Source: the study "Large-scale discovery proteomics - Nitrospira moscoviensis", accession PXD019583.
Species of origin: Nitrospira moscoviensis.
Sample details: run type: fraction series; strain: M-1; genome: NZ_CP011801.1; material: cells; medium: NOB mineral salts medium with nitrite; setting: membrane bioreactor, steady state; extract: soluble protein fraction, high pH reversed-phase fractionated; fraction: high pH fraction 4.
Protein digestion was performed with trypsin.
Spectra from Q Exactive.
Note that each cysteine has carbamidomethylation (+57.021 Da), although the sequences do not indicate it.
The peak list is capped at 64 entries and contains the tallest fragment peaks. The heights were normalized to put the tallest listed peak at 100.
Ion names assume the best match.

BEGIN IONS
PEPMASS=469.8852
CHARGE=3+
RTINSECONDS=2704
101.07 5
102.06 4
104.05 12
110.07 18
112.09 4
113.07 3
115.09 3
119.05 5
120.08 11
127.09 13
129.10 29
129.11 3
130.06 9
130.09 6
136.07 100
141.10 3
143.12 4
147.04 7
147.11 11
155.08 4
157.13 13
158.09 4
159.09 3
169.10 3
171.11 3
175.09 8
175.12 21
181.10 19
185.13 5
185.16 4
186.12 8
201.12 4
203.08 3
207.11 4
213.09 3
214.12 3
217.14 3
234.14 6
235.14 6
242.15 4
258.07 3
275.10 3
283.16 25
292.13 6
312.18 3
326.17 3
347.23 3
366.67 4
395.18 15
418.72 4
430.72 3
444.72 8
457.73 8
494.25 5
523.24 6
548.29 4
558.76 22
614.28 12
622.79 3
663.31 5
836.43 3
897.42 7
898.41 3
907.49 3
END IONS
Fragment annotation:
- Q immonium, 101.07
- M immonium, 104.05
- R-NH3 immonium, 112.09
- F immonium, 120.08
- Y immonium, 136.07
- y1-NH3, 158.09
- AM-CO internal, 175.09
- y1, 175.12
- AM internal, 203.08
- b2-NH3, 275.10
- y4++, 283.16
- b2, 292.13
- y7++, 457.73
- y8++, 523.24
- y4-NH3, 548.29
- y9++, 558.76
- y10-NH3++, 614.28
- y10++, 622.79
- y5-NH3, 663.31
- y7-NH3, 897.42
Interpretation: YQAMSFDAYRR [99%]
Modifications: none
Molecular formula: C62H90N18O18S
Theoretical neutral mass: 1406.6401 Da
Precursor error: -4.5 ppm
Matched intensity: 50%
Bond coverage: 6 of 10
Protein match: NmrA-like family domain-containing protein 1 (NMRAL, A0A0K2GHQ7)
Measured neutral mass: 1406.634 Da